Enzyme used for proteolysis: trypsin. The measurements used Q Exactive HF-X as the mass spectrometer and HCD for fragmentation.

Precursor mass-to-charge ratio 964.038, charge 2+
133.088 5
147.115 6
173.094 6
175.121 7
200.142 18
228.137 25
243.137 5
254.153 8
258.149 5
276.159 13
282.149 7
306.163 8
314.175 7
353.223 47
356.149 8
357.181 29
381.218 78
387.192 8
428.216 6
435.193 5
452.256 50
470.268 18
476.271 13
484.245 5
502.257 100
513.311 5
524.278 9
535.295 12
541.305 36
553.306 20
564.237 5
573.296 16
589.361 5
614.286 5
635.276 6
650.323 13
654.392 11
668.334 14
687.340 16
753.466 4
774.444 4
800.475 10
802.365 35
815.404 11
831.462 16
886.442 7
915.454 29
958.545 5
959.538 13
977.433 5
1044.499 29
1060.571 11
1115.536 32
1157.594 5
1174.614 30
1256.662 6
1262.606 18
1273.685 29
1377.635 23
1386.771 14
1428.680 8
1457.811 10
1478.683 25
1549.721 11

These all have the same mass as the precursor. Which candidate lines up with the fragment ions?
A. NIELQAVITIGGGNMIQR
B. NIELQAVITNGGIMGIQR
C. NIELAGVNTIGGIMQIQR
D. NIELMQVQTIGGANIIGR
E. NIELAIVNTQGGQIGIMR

NIELAIVNTQGGQIGIMR, choice E. Count of matched b and y ions: 5 for A, 7 for B, 7 for C, 5 for D and 15 for E.

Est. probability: 0.99
Peak labels: 175.121 = y1 | 200.142 = a2 | 228.137 = b2 | 306.163 = y2 | 314.175 = internal ELA | 357.181 = b3 | 452.256 = b4-H2O | 470.268 = b4 | 476.271 = y4 | 513.311 = a5 | 524.278 = b5-NH3 | 541.305 = b5 | 589.361 = y5 | 654.392 = b6 | 753.466 = b7 | 774.444 = y7 | 831.462 = y8 | 1060.571 = y10 | 1157.594 = y11-NH3 | 1174.614 = y11 | 1256.662 = y12-NH3 | 1273.685 = y12 | 1386.771 = y13 | 1457.811 = y14